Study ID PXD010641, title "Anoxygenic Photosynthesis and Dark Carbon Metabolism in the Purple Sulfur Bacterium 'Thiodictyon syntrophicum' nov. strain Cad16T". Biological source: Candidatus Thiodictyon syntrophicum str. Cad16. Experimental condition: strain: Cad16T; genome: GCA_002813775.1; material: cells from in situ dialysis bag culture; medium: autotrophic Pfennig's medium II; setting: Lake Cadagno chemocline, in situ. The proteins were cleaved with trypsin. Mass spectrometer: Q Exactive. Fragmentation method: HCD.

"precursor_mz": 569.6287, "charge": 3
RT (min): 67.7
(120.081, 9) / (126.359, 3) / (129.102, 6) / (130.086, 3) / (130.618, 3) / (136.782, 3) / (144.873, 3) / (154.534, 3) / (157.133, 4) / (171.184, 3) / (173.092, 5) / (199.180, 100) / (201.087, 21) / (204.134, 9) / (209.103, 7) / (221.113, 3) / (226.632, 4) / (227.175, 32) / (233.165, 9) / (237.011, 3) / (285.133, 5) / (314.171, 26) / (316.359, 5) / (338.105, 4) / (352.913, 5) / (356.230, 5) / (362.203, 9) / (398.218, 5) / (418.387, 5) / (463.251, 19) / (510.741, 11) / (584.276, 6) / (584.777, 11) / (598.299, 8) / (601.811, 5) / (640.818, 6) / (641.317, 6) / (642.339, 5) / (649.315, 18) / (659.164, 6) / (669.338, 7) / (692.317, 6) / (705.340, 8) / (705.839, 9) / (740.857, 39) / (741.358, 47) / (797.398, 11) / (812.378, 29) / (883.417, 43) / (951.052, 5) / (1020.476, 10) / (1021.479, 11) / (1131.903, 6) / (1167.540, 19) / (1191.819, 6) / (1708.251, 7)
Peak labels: 199.18 = a2+ | 741.36 = y14++ isotope | 883.42 = y9+ | 740.86 = y14++ | 227.18 = b2+ | 812.38 = y8+ | 314.17 = int LAE | 201.09 = int AE | 1167.54 = y11+ | 463.25 = y5+ | 649.32 = y7+ | 510.74 = y10++ | 797.40 = y15++ | 1021.48 = y10+ isotope | 1020.48 = y10+ | 120.08 = imm F | 705.84 = y13++ isotope | 362.20 = y4+ | 204.13 = y2+ | 705.34 = y13++ | 209.10 = int HA | 641.32 = y12++ isotope | 129.10 = y1-H2O+ | 584.28 = y11++ | 640.82 = y12++ | 398.22 = int LFH | 173.09 = y4-NH3++ | 285.13 = int FH | 130.09 = y1-NH3+
Interpretation: LLAELFHAYGETGTGK
Estimated probability: 99%
PTMs: none
Molecular formula: C78H119N19O24
Precursor error: -1.9 ppm
Matched intensity: 79%
Bond coverage: 12 of 15
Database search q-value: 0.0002
Protein match: Phosphoribulokinase (THSYN_17395, A0A2K8UAD2)
Protein's organism: Candidatus Thiodictyon
Neutral mass: 1705.864 Da
Residues the ladder does not order: G10-E11, G13-T14, G15-K16